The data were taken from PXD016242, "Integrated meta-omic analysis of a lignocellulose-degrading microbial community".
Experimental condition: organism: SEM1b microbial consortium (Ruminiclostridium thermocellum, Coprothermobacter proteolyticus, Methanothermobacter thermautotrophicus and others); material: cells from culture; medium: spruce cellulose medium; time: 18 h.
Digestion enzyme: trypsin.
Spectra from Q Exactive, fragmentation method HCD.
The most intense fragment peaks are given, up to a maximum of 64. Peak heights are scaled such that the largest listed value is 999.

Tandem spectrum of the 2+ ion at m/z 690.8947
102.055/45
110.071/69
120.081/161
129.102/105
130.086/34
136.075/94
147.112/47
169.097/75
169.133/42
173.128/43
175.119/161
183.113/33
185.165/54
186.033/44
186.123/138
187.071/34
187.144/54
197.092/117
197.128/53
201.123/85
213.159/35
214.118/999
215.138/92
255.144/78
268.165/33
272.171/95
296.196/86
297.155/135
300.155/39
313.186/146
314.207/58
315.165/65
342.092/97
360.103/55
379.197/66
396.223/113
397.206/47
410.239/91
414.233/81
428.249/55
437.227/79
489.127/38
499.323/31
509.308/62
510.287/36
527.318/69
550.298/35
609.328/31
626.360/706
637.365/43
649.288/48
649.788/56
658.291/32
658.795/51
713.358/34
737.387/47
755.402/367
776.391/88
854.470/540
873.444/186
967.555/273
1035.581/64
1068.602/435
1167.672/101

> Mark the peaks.
175.119 (y1 +R) | 272.171 (y2 +P) | 626.360 (y6) | 755.402 (y7 +E) | 854.470 (y8 +V) | 967.555 (y9 +L) | 1068.602 (y10 +T) | 1167.672 (y11 +V) | 214.118 (b2 +VN) | 313.186 (b3 +V) | 414.233 (b4 +T) | 527.318 (b5 +L) | 255.144 (y2-NH3) | 609.328 (y6-NH3) | 737.387 (y7-H2O) | 197.092 (b2-NH3) | 396.223 (b4-H2O) | 397.206 (b4-NH3) | 509.308 (b5-H2O) | 510.287 (b5-NH3) | 186.123 (a2) | 499.323 (a5) | 173.128 (int(VT-CO)) | 183.113 (int(VT-H2O)) | 185.165 (int(LV-CO)) | 187.144 (int(TL-CO)) | 197.128 (int(TL-H2O)) | 201.123 (int(VT)) | 213.159 (int(LV)) | 215.138 (int(TL)) | 296.196 (int(VTL-H2O)) | 297.155 (int(NVT-H2O)) | 314.207 (int(VTL)) | 315.165 (int(NVT)) | 428.249 (int(NVTL)) | 102.055 (imm(E))

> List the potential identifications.
VNVTLVEPGSLPR
Reliability: 99%

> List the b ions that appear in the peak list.
b2, b3, b4 and b5.

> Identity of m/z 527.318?
m/z 527.318, ion b5, the first 5 residues (VNVTL), charge 1+.